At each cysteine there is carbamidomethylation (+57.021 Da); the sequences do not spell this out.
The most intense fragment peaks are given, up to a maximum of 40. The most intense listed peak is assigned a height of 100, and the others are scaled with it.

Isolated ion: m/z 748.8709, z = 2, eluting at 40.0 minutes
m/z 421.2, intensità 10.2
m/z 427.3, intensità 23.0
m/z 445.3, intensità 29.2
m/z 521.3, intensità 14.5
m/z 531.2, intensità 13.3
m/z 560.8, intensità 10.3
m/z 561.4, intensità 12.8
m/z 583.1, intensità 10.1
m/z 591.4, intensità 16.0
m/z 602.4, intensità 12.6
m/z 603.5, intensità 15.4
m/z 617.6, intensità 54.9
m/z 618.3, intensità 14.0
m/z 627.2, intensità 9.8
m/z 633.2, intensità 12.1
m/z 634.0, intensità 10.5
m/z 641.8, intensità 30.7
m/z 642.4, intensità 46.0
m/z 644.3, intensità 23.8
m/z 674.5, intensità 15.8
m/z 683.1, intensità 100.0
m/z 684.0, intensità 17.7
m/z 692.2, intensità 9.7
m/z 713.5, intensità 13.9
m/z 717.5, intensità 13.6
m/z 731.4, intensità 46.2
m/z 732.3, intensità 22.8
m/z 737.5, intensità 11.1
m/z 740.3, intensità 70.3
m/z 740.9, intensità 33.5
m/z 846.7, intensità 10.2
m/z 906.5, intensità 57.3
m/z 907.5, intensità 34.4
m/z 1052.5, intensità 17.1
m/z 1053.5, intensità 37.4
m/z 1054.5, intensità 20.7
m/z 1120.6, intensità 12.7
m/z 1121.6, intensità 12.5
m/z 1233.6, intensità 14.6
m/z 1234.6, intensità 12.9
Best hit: TITQFPTHGHIMN [very strong]
PTMs: none
Calculated mass: 1495.7242 Da
Precursor mass error: +2.0 ppm
Explained intensity: 51%
Bonds covered: 6 of 12
Observed mass: 1495.727 Da
Order not fixed by the main ion series: T1-I2, T3-Q4, P6-H10
Annotation: y8 (906.5) | y9 (1053.5) | y11++ (641.8) | b5 (591.4) | b10 (1120.6) | b11 (1233.6) | b11++ (617.6) | b12++ (683.1) | b4-NH3 (427.3) | precursor-H2O++ (740.3) | y8 iso1 (907.5) | y9 iso1 (1054.5) | b11 iso1 (1234.6)

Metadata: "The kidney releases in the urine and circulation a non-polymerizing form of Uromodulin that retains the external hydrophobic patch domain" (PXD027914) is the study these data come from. Source organism: Homo sapiens. Conditions of this sample: method: Orbitrap Fusion Lumos, chymotrypsin digest, CID. Enzymatic digestion was performed using chymotrypsin. How were the ions fragmented? By CID. The fragment scans are low resolution (about ±0.5 m/z).